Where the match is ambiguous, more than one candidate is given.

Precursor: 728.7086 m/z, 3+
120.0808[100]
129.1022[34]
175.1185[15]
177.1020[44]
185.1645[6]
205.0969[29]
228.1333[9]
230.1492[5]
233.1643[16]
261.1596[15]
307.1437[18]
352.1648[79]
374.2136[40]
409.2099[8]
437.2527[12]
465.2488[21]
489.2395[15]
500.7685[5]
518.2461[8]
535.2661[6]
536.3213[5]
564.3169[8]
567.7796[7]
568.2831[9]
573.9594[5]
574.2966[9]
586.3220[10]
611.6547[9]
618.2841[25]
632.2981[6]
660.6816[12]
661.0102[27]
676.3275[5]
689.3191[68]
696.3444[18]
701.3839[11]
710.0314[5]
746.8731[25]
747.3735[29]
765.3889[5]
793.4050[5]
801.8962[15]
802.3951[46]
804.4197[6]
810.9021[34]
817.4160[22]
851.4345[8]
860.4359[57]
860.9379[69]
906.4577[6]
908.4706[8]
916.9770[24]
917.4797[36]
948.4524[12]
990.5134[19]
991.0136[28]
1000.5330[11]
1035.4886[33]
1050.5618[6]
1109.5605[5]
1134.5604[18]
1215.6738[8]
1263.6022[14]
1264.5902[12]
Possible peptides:
* GFFLVQTKEVSMKAEDAQR [almost certain]
Modified residues: none
Share of listed intensity explained: 86%
Backbone bonds with an ion: 16 of 18
From protein: Protein XRP2 (RP2, O75695)
Precursor neutral mass: 2183.104 Da
Residues whose order the peaks leave open: G1-F2, A17-Q18
Fragment assignments: y1 175.1185; y3 374.2136; y4 489.2395; y5 618.2841; y6 689.3191; y7 817.4160; y7 2+ 409.2099; y8 948.4524; y9 1035.4886; y9 2+ 518.2461; y10 1134.5604; y10 2+ 567.7796; y11 1263.6022; y11 2+ 632.2981; y12 2+ 696.3444; y13 2+ 746.8731; y14 2+ 810.9021; y15 2+ 860.4359; y16 2+ 916.9770; y16 3+ 611.6547; y17 2+ 990.5134; y17 3+ 660.6816; b2 205.0969; b3 352.1648; b4 465.2488; b5 564.3169; b9 1050.5618; y14-H2O 2+ 801.8962; y14-NH3 2+ 802.3951; y15-H2O 2+ 851.4345; y16-NH3 2+ 908.4706; a2 177.1020; a4 437.2527; a5 536.3213; internal VQ 228.1333; internal TK 230.1492; internal FL-CO 233.1643; internal FL 261.1596; imm(F) 120.0808; y10 2+ iso1 568.2831; y17 3+ iso1 661.0102; y13 2+ iso1 747.3735; y15 2+ iso1 860.9379; y16 2+ iso1 917.4797; y17 2+ iso1 991.0136

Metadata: Sample from Homo sapiens. Proteins were cut into peptides with trypsin. Fragmentation used: HCD.